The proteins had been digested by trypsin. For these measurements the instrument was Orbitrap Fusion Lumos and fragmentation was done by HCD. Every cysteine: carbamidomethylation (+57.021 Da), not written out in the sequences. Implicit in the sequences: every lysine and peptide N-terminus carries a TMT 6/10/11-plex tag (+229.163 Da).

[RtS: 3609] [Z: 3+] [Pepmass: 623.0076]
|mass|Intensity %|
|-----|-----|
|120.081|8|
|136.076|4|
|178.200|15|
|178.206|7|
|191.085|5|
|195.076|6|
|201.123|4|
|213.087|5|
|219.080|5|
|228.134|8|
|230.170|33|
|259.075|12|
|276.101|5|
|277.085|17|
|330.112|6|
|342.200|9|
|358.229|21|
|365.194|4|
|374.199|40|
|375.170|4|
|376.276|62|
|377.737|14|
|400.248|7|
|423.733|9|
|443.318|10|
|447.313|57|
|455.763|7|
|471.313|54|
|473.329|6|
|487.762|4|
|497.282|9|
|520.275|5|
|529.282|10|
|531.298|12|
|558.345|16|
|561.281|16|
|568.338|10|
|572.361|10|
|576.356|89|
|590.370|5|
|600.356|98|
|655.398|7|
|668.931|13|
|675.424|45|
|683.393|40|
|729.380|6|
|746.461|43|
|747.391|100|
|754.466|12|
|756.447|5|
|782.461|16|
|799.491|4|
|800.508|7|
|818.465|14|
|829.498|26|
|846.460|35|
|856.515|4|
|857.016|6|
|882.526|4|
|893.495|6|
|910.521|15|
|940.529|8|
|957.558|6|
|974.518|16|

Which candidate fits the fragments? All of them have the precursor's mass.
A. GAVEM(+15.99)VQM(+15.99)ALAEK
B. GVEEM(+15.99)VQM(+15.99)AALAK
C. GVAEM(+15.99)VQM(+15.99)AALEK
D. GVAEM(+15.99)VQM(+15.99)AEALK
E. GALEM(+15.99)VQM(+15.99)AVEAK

E, peptide GALEM(+15.99)VQM(+15.99)AVEAK. In terms of matched b and y ions, the counts are 3 for A, 2 for B, 1 for C, 1 for D and 12 for E.

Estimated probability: 99%
Explained peaks: [(376.276, "y1 +K"), (447.313, "y2 +A"), (576.356, "y3 +E"), (675.424, "y4 +V"), (746.461, "y5 +A"), (893.495, "y6 +M(+15.99)"), (358.229, "b2 +GA"), (471.313, "b3 +L"), (600.356, "b4 +E"), (747.391, "b5 +M(+15.99)"), (846.460, "b6 +V"), (974.518, "b7 +Q"), (558.345, "y3-H2O"), (829.498, "y6-CH4SO"), (957.558, "y7-CH4SO"), (683.393, "b5-CH4SO"), (729.380, "b5-H2O"), (782.461, "b6-CH4SO"), (910.521, "b7-CH4SO"), (443.318, "a3"), (572.361, "a4"), (818.465, "a6"), (191.085, "internal M(+15.99)A-CO"), (219.080, "internal M(+15.99)A"), (228.134, "internal VQ"), (259.075, "internal EM(+15.99)-H2O"), (276.101, "internal QM(+15.99)"), (277.085, "internal EM(+15.99)"), (375.170, "internal M(+15.99)VQ"), (230.170, "whole tag")]